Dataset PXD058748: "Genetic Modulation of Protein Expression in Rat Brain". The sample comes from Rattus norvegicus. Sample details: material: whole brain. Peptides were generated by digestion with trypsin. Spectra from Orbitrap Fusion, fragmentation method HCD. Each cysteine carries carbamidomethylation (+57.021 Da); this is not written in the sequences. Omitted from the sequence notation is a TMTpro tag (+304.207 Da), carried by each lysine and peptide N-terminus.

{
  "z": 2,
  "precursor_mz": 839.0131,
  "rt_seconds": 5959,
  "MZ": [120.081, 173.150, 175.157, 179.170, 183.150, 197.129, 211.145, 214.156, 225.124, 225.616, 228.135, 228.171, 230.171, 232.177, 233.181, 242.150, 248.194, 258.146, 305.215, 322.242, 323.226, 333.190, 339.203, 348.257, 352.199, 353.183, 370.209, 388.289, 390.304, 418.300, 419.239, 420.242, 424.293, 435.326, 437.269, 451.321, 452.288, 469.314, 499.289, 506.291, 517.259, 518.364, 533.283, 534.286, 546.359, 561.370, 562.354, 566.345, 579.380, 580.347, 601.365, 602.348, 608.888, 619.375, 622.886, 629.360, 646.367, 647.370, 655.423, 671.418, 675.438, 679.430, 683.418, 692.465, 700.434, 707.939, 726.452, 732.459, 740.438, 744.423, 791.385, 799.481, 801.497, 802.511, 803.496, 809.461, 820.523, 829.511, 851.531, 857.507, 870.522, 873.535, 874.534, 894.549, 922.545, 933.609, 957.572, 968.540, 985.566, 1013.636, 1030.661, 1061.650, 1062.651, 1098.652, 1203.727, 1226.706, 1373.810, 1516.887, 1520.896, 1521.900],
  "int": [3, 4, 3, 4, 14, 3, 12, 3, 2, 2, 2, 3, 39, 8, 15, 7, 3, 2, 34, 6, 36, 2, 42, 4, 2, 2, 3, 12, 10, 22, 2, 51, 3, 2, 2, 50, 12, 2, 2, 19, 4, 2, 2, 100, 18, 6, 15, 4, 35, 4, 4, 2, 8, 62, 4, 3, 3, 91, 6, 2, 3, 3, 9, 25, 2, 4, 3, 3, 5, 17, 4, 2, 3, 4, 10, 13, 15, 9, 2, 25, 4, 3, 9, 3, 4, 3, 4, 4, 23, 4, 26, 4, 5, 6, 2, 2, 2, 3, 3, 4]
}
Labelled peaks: [(451.321, "y1"), (579.380, "y2"), (692.465, "y3"), (820.523, "y4"), (933.609, "y5"), (1030.661, "y6"), (420.242, "b1"), (534.286, "b2"), (647.370, "b3"), (744.423, "b4"), (857.507, "b5"), (985.566, "b6"), (1098.652, "b7"), (1226.706, "b8"), (561.370, "y2-H2O"), (562.354, "y2-NH3"), (675.438, "y3-NH3"), (802.511, "y4-H2O"), (803.496, "y4-NH3"), (1013.636, "y6-NH3"), (517.259, "b2-NH3"), (629.360, "b3-H2O"), (968.540, "b6-NH3"), (506.291, "a2"), (619.375, "a3"), (829.511, "a5"), (957.572, "a6"), (183.150, "internal LP-CO"), (211.145, "internal LP"), (214.156, "internal IQ-CO"), (228.135, "internal NL"), (242.150, "internal IQ"), (339.203, "internal PIQ"), (370.209, "internal QIQ"), (452.288, "internal LPIQ"), (580.347, "internal PIQIQ"), (305.215, "intact tag")]
Proposed peptides:
  DNLPIQIQK: 99%
Modifications: only the fixed ones
Chemical formula: C63[13C]14H131N15[15N]4O21
Precursor error: -0.1 ppm
Share of listed intensity explained: 68%
Bond coverage: 8 of 8
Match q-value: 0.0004
Protein's organism: Rattus norvegicus
Observed mass: 1676.012 Da
Order taken from the database: none